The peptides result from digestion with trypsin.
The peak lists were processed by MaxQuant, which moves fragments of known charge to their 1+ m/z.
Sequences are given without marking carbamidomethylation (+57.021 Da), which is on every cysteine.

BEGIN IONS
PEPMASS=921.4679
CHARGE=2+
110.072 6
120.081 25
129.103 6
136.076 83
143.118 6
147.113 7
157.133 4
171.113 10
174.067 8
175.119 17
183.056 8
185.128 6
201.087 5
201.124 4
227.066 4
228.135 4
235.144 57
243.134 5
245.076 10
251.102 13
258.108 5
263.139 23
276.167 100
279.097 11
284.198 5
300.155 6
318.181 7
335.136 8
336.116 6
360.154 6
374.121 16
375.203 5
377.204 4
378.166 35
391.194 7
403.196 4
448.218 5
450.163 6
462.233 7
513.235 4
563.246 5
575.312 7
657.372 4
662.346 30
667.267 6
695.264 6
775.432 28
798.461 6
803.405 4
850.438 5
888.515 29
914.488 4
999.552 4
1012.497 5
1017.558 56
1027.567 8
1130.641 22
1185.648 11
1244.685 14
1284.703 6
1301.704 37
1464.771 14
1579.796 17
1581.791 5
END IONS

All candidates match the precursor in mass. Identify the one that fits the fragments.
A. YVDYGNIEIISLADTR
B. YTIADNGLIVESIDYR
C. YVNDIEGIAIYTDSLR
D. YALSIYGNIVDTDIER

It is A, YVDYGNIEIISLADTR. b and y ions matched in the spectrum: 16 for A, 1 for B, 3 for C and 1 for D.

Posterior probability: 99%
Fragment matches: 276.17 [y2]; 136.08 [immonium Y]; 235.14 [a2]; 1017.56 [y9]; 1301.70 [y12]; 378.17 [b3]; 662.35 [y6]; 888.52 [y8]; 775.43 [y7]; 263.14 [b2]; 1130.64 [y10]; 1579.80 [y14]; 175.12 [y1]; 1244.69 [y11]; 1464.77 [y13]; 251.10 [DY-CO internal]; 279.10 [DY internal]; 335.14 [YGN internal]; 462.23 [y4]; 391.19 [y3]; 575.31 [y5]; 336.12 [DYG internal]; 695.26 [b6-NH3]; 450.16 [DYGN internal]; 360.15 [b3-H2O]; 300.16 [LAD internal]; 185.13 [LA internal]; 243.13 [IE internal]; 448.22 [YGNI internal]; 228.14 [NI internal]; 201.12 [IS internal]; 999.55 [y9-H2O]; 157.13 [LA-CO internal]